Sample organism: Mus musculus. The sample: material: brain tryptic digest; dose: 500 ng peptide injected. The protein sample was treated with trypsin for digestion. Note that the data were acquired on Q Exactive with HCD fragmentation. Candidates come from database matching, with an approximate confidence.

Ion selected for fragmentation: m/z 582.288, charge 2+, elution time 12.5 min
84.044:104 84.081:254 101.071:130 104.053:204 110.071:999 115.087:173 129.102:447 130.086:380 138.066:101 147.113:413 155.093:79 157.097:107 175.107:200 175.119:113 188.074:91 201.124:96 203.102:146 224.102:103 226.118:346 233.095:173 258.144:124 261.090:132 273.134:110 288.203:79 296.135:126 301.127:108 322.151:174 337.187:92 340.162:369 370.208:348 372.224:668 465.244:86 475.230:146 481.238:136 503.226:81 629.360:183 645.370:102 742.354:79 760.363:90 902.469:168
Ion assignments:
ion	m/z
imm E-H2O	84.044
imm K-NH3	84.081
imm Q	101.071
imm M	104.053
y1-H2O	129.102
y1-NH3	130.086
y1	147.113
a2	233.095
y2-NH3	258.144
b2	261.090
b4	503.226
b7-H2O	742.354
b7	760.363
Rank 1: MELEAVSEQK
Match probability: 75%
Measured neutral mass: 1162.561 Da